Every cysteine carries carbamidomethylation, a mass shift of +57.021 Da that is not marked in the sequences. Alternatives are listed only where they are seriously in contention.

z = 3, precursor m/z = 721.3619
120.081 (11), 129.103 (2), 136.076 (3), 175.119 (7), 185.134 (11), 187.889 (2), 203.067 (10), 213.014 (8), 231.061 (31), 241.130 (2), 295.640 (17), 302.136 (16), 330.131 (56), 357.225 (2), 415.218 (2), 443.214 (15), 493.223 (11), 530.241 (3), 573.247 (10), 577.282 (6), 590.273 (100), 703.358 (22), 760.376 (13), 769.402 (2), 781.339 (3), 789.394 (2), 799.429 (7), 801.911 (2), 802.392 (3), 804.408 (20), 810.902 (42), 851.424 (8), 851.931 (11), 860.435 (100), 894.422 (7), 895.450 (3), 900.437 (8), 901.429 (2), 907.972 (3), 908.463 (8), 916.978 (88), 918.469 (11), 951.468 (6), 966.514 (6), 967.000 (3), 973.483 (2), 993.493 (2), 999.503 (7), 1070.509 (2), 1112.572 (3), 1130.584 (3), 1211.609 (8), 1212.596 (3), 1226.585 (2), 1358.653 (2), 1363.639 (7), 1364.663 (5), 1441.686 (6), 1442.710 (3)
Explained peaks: 175.119 is y1 | 493.223 is y4 | 590.273 is y5 | 295.640 is y5^2+ | 703.358 is y6 | 804.408 is y7 | 951.468 is y8 | 1363.639 is y12 | 760.376 is y13^2+ | 810.902 is y14^2+ | 860.435 is y15^2+ | 916.978 is y16^2+ | 966.514 is y17^2+ | 231.061 is b2 | 330.131 is b3 | 443.214 is b4 | 799.429 is b7 | 1211.609 is b11 | 573.247 is y5-17 | 802.392 is y14-17^2+ | 851.424 is y15-18^2+ | 907.972 is y16-18^2+ | 908.463 is y16-17^2+ | 993.493 is b9-17 | 203.067 is a2 | 302.136 is a3 | 415.218 is a4 | 357.225 is internal VTR | 120.081 is imm(F) | 851.931 is y15-18^2+ isotope
Top candidate: DDVIVTRPNSNFTLPGCTR
Conf.: confident, 99%
Error: +2.4 ppm | Cleavages seen: 12 of 18 | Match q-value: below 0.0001 | Protein match: Probable branched-chain-amino-acid aminotransferase (BruAb2_0299, Q579F2) | Organism: Brucella abortus | Measured neutral mass: 2161.064 Da

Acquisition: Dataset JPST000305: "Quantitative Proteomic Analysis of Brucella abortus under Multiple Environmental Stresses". The sample derives from Brucella abortus. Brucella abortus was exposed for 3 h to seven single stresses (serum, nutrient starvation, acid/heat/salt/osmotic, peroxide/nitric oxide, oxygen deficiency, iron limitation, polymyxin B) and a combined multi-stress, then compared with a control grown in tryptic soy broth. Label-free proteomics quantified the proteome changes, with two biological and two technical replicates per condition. Sample details: strain: 104-M; material: cells. The enzyme used for digestion was trypsin. Data acquired on Q Exactive.